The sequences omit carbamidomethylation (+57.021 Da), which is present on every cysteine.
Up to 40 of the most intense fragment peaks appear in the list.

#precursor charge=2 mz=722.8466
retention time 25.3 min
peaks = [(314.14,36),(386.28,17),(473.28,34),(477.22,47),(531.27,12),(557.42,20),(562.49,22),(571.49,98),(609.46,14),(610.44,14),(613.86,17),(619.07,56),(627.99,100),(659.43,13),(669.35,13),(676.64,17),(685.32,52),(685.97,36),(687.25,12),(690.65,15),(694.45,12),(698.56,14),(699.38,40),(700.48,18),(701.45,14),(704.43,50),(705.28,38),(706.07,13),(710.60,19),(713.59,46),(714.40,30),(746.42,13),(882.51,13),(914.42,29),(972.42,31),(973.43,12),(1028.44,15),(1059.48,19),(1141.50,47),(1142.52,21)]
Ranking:
* AADKSPESQNLIDG, strong, 90%
Theoretical neutral mass: 1443.6842 Da; Precursor error: -3.8 ppm; Explained intensity: 55%; Cleavages seen: 10 of 13; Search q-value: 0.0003; Observed mass: 1443.679 Da
Ion assignments: 386.28 b4 | 473.28 b5 | 531.27 y5 | 571.49 b11^2 | 627.99 b12^2 | 659.43 y6 | 685.32 b13^2 | 687.25 y13^2 | 699.38 b7 | 700.48 b7 M+1 | 713.59 prec-H2O^2 | 746.42 y7 | 914.42 b9 | 972.42 y9 | 973.43 y9 M+1 | 1028.44 b10 | 1059.48 y10 | 1141.50 b11 | 1142.52 b11 M+1

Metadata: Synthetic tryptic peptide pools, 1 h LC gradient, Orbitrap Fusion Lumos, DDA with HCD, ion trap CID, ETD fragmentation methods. Sample details: run type: standard; material: synthetic tryptic peptide pool. Fragmentation: CID. Fragments were measured at unit resolution, so match them within 0.5 m/z. The peptides are synthetic standards.